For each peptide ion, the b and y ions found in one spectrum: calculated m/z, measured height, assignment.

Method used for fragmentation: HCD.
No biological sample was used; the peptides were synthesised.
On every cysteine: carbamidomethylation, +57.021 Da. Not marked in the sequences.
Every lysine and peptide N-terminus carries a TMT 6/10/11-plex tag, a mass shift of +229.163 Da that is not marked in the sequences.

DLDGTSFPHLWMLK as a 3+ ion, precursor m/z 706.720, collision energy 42
376.28 [100] y1
818.41 [70] b6
806.48 [59] y4
489.36 [53] y2
965.48 [49] b7
573.31 [48] b3
620.40 [48] y3
731.38 [30] b5
345.20 [27] b1
600.30 [21] b9(2+)
919.56 [20] y5
458.28 [15] b2
630.33 [15] b4
1056.62 [3] y6

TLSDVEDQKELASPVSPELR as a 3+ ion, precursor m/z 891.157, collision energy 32
841.99 [100] y13(2+)
288.20 [68] y2
989.50 [54] b7
646.36 [40] b4
802.43 [39] b10(2+)
938.01 [37] b13(2+)
858.97 [32] b11(2+)
894.49 [32] b12(2+)
175.12 [31] y1
1013.55 [29] y16(2+)
797.45 [28] y7
884.48 [22] y8
331.22 [21] b1
955.52 [21] y9
737.91 [18] b9(2+)
1192.63 [18] b18(2+)
1036.07 [16] b15(2+)
1079.59 [16] b16(2+)
444.30 [14] b2
1068.60 [14] y10
514.30 [13] y4
899.50 [13] y14(2+)
1249.18 [12] b19(2+)
874.47 [11] b6
1114.58 [11] y18(2+)
601.33 [10] y5
1171.13 [10] y19(2+)
1071.07 [9] y17(2+)
745.43 [8] b5
777.96 [8] y12(2+)
1197.65 [8] y11
531.33 [7] b3
964.02 [5] y15(2+)
1117.56 [3] b8
986.54 [2] b14(2+)
399.23 [1] y7(2+)
1554.91 [1] y12

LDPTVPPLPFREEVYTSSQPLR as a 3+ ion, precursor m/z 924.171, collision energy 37
1157.12 [100] y20(2+)
458.28 [68] b2
1008.53 [24] y17(2+)
755.45 [23] b5
175.12 [13] y1
343.25 [13] b1
656.38 [11] b4
1308.64 [10] y11
1050.56 [6] y9
1179.60 [6] y10
385.26 [5] y3
854.94 [5] y14(2+)
951.49 [5] y8
1193.63 [5] b19(2+)
1214.63 [5] y21(2+)
687.38 [3] y6
788.43 [3] y7
860.98 [3] b13(2+)
910.51 [3] b14(2+)
960.00 [3] y16(2+)
992.04 [3] b15(2+)
1298.70 [3] b21(2+)
600.35 [2] y5
1058.07 [2] y18(2+)
1062.64 [2] b8
1108.59 [2] y19(2+)

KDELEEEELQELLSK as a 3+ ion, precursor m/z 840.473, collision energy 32
915.97 [100] b11(2+)
730.88 [95] b8(2+)
463.31 [85] y2
851.45 [77] b10(2+)
376.28 [76] y1
787.42 [67] b9(2+)
576.39 [66] y3
818.52 [57] y5
972.51 [48] b12(2+)
689.48 [46] y4
666.36 [33] b7(2+)
946.58 [29] y6
416.25 [26] b3(2+)
601.84 [20] b6(2+)
1029.06 [13] b13(2+)
1059.66 [13] y7
537.32 [12] b5(2+)
1072.57 [11] b14(2+)
788.42 [9] y11(2+)
1460.75 [8] b8
1331.71 [7] b7
1573.84 [6] b9
351.73 [3] b2(2+)

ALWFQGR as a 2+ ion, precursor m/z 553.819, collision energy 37
600.37 [100] b3
175.12 [93] y1
414.29 [83] b2
747.44 [66] b4
301.21 [62] b1
806.43 [39] y6
693.35 [35] y5
875.50 [22] b5
507.27 [21] y4
232.14 [12] y2
360.20 [9] y3

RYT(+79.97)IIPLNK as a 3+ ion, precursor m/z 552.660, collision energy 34
700.46 [100] y4
365.68 [28] b3(2+)
478.76 [27] b5(2+)
490.32 [26] y2
350.73 [23] y4(2+)
603.40 [10] y3
376.28 [9] y1
422.22 [6] b4(2+)
813.54 [6] y5
275.17 [2] b2(2+)
407.27 [2] y5(2+)
926.62 [2] y6
956.52 [2] b5
193.64 [1] b1(2+)
386.27 [1] b1